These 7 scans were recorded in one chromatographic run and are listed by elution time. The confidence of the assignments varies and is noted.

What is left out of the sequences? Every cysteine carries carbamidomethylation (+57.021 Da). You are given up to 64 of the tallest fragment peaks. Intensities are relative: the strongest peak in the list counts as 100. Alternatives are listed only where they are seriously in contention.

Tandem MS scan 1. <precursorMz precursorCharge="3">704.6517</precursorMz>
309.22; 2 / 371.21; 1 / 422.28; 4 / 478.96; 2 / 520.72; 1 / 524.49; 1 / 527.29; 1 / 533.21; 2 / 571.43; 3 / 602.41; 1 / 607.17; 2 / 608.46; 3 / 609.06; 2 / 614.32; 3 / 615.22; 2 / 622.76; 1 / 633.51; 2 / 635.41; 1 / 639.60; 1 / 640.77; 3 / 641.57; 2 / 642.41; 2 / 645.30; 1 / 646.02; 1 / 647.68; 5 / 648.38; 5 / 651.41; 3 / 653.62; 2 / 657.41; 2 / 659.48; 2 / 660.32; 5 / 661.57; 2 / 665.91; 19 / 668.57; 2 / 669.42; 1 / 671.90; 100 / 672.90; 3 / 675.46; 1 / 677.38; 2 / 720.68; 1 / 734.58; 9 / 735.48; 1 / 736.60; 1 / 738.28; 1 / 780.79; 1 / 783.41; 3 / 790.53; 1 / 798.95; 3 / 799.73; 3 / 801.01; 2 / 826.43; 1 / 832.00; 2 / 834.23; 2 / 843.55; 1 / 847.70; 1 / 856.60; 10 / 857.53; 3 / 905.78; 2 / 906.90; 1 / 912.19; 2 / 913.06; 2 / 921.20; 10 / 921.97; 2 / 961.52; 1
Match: CSPPETLASTPDSGYSIDSK - possible, 60%
Assigned peaks:
  671.90 b13++
  856.60 y8 or b8

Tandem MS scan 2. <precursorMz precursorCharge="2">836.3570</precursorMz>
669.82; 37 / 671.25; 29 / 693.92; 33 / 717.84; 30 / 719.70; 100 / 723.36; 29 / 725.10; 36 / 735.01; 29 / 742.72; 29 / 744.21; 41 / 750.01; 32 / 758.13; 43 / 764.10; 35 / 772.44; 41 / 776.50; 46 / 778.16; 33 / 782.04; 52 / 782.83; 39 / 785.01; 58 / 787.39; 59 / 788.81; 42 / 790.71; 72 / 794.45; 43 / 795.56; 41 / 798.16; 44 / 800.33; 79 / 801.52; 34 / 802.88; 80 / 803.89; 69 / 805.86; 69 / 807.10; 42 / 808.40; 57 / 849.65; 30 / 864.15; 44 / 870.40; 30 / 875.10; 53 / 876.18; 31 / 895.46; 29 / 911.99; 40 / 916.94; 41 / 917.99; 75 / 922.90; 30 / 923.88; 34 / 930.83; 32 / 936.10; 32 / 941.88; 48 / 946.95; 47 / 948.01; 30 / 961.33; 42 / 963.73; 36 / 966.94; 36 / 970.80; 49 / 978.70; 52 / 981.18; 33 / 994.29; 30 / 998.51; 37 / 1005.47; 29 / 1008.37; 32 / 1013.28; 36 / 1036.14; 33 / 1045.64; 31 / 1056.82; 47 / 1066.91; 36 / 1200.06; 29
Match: unidentified

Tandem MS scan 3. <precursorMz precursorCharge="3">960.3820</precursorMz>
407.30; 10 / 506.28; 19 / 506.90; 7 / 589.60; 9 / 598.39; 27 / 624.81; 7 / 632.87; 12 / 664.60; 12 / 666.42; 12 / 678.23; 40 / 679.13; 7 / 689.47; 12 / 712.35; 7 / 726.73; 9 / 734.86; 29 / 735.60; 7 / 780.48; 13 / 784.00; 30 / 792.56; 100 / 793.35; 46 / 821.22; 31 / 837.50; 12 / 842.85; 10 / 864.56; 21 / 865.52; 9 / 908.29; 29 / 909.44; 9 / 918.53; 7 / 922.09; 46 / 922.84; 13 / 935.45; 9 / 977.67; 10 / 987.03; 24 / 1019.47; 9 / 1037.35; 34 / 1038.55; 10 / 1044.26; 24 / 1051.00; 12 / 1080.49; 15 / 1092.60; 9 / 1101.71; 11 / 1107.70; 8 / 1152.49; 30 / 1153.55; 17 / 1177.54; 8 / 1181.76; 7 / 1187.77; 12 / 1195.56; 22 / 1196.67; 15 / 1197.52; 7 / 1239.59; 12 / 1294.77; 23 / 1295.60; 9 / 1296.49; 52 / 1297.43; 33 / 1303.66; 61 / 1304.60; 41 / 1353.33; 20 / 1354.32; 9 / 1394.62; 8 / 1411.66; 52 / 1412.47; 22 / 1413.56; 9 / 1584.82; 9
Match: RHLVCNGDQDCLDGSDEDDCEDVR - confident, 99%
Assigned peaks:
  407.30 b3
  506.28 b4
  598.39 b10++
  666.42 b5
  678.23 y5
  679.13 y5 13C
  734.86 b12++ or b19+++
  780.48 b6
  792.56 b13++
  821.22 b14++
  837.50 b7
  842.85 y14++
  864.56 b15++
  908.29 y7
  909.44 y7 13C
  922.09 b16++
  935.45 b8-NH3
  977.67 b17-H2O++
  1019.47 y8-H2O
  1037.35 y8
  1044.26 b18++
  1080.49 b9
  1092.60 b19-H2O++
  1101.71 b19++
  1107.70 y19++
  1152.49 y9
  1153.55 y9 13C
  1177.54 b10-H2O
  1181.76 b20++
  1187.77 y20++
  1195.56 b10
  1196.67 b10 13C
  1239.59 y10
  1294.77 b22-H2O++
  1296.49 y11
  1297.43 y11 13C
  1303.66 b22++
  1353.33 b23++ or y23-H2O++
  1394.62 y12-NH3
  1411.66 y12
  1412.47 y12 13C

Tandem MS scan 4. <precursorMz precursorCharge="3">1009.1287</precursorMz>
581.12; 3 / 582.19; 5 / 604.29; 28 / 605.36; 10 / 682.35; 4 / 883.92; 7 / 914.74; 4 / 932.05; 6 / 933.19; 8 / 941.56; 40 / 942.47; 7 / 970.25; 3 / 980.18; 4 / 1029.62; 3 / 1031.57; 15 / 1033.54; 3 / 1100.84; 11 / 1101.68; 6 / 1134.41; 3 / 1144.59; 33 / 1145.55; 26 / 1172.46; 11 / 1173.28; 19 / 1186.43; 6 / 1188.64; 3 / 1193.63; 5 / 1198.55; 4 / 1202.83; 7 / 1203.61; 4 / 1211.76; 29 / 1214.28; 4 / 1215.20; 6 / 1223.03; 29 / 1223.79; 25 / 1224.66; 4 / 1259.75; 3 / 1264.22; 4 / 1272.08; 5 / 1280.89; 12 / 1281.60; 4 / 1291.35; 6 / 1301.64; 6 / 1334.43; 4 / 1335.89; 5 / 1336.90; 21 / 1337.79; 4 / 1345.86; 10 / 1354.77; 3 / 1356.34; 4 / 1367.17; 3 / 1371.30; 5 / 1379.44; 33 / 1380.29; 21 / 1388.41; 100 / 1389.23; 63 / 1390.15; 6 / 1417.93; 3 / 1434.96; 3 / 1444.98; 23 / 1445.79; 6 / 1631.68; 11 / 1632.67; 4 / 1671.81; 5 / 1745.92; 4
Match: HLSQDTGSPSGMRPWEDLPSQDTGSPSR - confident, 99%
Assigned peaks:
  581.12 b5
  604.29 y6
  605.36 y6 13C
  682.35 b6
  914.74 y16++
  941.56 b17++
  980.18 y17++
  1031.57 y10
  1100.84 y20++
  1144.59 y11
  1145.55 y11 13C
  1172.46 y22++
  1198.55 b12
  1211.76 b22++
  1223.03 y23++
  1259.75 y12
  1280.89 y24++
  1354.77 b13
  1388.41 y26++ or y13
  1444.98 y27++
  1671.81 y15

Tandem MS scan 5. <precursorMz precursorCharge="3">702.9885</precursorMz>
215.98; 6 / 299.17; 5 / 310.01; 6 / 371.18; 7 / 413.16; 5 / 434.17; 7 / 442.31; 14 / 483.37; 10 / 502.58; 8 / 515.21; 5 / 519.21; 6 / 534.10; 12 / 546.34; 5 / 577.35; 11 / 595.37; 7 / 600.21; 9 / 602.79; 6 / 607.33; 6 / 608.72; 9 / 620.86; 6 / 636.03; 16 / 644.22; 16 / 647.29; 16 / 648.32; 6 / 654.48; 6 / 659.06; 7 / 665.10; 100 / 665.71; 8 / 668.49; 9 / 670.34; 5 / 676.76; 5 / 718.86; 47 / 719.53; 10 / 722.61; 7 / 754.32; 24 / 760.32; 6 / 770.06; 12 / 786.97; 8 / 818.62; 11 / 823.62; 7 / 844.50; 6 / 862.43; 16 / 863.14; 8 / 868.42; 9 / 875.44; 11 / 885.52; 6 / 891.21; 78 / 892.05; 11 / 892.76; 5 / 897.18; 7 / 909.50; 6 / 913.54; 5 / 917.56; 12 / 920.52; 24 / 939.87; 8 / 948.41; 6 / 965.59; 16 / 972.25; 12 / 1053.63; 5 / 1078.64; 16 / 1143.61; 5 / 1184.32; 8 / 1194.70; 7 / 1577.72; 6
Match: NPDGSEAPWCFTLRPGM[Oxidation]R - probable, 90%
Assigned peaks:
  299.17 a3
  310.01 b3-NH3
  546.34 y13+++
  577.35 y9++
  600.21 b6
  665.10 y17+++
  670.34 y10++
  718.86 y11++
  754.32 y12++
  862.43 y14++
  891.21 y15++
  948.41 y16++

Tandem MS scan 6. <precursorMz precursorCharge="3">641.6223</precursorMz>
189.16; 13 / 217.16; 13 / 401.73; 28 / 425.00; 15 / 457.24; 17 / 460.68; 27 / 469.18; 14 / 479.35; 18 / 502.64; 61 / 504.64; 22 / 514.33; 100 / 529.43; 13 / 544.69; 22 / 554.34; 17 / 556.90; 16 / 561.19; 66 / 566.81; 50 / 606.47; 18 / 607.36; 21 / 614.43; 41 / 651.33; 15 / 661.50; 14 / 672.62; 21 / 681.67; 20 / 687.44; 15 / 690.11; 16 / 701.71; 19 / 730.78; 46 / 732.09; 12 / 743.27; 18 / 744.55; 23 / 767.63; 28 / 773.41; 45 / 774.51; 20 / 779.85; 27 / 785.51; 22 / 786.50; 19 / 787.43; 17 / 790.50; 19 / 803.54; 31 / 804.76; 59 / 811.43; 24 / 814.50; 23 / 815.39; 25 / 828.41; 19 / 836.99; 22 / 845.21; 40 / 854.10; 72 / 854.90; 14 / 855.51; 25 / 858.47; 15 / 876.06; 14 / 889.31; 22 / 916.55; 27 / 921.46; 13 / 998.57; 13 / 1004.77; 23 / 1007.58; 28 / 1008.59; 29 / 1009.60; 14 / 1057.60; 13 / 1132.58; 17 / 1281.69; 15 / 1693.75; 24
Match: no peptide assigned

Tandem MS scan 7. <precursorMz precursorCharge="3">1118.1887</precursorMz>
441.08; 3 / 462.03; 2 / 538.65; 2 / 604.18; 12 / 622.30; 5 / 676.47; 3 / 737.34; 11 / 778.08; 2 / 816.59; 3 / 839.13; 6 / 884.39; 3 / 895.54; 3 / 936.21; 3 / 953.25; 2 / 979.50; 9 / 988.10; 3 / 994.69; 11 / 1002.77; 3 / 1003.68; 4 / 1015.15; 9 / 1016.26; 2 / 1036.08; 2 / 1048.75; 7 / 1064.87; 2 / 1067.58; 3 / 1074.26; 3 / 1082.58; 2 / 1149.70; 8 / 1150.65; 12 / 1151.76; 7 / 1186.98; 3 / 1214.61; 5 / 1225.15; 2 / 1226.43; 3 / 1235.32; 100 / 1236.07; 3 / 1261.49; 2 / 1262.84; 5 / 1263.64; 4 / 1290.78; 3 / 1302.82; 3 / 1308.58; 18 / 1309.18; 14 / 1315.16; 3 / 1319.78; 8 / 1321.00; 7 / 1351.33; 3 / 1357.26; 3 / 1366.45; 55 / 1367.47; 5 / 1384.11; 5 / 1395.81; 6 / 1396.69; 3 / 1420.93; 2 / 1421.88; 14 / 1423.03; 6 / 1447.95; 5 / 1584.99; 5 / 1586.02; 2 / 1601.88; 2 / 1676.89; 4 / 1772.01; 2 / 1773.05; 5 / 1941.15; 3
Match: [Gln->pyro-Glu]-QPYSYDFPEDVAPALGTSFSHMLGATNPTQK - probable, 90%
Assigned peaks:
  604.18 b5-H2O
  622.30 b5
  737.34 b6
  816.59 y8
  884.39 b7
  895.54 y17++
  979.50 y19++
  994.69 y28+++
  1015.15 y20++
  1064.87 y21++
  1235.32 y24++
  1308.58 y25++
  1366.45 y26++
  1395.81 b12
  1396.69 b12 13C
  1447.95 y27++

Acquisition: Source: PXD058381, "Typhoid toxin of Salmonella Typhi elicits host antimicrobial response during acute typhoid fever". Organism: Homo sapiens. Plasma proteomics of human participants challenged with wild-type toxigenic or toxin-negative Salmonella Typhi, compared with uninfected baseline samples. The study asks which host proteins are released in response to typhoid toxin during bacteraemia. Conditions of this sample: material: blood plasma, immunodepleted of 14 abundant proteins. Proteins were digested with trypsin. MS/MS on LTQ Orbitrap Elite, fragmentation by CID. Fragment m/z values are accurate only to about 0.5.